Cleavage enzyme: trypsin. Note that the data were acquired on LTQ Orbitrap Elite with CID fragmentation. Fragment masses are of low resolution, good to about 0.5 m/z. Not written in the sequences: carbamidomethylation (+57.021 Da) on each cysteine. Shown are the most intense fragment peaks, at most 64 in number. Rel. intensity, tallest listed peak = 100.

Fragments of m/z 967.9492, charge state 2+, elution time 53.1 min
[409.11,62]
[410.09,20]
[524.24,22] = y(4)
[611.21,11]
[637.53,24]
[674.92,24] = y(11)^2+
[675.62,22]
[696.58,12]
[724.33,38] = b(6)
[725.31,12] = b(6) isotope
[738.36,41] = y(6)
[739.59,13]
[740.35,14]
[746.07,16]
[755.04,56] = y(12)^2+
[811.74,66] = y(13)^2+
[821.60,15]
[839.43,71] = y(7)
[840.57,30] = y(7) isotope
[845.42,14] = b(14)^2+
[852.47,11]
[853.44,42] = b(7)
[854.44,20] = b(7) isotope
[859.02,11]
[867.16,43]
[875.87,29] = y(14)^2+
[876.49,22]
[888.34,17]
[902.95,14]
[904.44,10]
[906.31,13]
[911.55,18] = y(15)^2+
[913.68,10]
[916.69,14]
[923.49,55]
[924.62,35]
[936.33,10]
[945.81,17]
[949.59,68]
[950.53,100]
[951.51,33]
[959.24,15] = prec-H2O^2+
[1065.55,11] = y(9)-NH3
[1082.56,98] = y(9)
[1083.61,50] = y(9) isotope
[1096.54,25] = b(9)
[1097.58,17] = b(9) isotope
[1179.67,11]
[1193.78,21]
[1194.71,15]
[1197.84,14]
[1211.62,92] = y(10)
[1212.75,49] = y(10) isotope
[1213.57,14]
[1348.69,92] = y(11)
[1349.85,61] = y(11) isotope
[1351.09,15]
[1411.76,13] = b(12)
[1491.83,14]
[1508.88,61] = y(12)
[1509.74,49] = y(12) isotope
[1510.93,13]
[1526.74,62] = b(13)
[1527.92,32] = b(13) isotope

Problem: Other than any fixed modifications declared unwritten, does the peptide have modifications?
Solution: The answer is no.

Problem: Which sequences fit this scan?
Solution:
- IAEICHENETTLDYAR, probability 0.99

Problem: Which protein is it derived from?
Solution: YvbH-like oligomerisation region (HNR31_000027, A0A7V9Z3E9), residues 132 to 147.

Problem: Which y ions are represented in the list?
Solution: y4, y6, y7, y9, y10, y11, y12, y13, y14 and y15.